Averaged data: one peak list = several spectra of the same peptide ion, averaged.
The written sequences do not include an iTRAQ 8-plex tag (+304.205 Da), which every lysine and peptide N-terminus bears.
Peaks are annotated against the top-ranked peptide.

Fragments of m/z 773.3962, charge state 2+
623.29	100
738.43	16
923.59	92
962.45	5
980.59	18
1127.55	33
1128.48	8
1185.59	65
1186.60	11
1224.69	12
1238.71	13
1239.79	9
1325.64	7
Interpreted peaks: 623.29 y5, 738.43 y6, 980.59 y8, 1127.55 y9, 923.59 b5, 1185.59 b7, 962.45 y8-H2O, 1128.48 y9 isotope, 1186.60 b7 isotope
Possible identities:
- NFEIDFDSVR | very strong, 99%
Modified residues: only the fixed ones
Formula: C62[13C]7H104N17[15N]O22
Theoretical neutral mass: 1544.7778 Da
Explained intensity: 89%
Species: Arabidopsis thaliana

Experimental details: The specimen is from Arabidopsis thaliana. Frag. method: CID. Fragments were measured at unit resolution, so match them within 0.5 m/z.